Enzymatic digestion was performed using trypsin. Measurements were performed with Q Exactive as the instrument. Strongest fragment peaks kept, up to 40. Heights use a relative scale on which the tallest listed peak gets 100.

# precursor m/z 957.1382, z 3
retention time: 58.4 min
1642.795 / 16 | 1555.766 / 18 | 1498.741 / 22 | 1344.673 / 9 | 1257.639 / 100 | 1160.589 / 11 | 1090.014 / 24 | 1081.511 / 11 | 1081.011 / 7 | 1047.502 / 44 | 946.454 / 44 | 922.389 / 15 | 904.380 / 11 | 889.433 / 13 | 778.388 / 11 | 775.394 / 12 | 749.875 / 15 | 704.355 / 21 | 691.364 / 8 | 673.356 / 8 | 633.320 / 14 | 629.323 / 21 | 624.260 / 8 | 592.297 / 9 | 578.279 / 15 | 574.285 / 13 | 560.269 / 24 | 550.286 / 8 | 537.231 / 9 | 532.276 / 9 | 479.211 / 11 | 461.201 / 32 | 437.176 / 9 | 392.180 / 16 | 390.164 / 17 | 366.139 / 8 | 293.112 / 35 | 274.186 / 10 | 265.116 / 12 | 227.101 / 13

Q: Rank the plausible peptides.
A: YEVSVIPEYFSGPGSPLTGNAATEEVR (99%)

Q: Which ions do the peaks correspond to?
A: 1257.639: y12+, 1047.502: y10+, 946.454: y9+, 293.112: b2+, 461.201: b4-H2O+, 560.269: b5-H2O+, 1090.014: y21++, 1498.741: y15+, 629.323: y12++, 704.355: y6+, 1555.766: y16+, 390.164: PEY internal, 1642.795: y17+, 392.180: b3+, 749.875: y15++, 578.279: b5+, 633.320: y5+, 227.101: PE internal, 889.433: y8+, 265.116: a2+, 775.394: y7+, 778.388: y16++, 1160.589: y11+, 1081.511: y21-NH3++, 479.211: b4+, 274.186: y2+, 532.276: y4+, 1344.673: y13+, 537.231: PEYF internal, 673.356: b6-H2O+, 550.286: a5+, 691.364: b6+, 624.260: PEYFS internal, 1081.011: y21-H2O++

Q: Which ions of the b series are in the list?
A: b2, b3, b4, b5 and b6.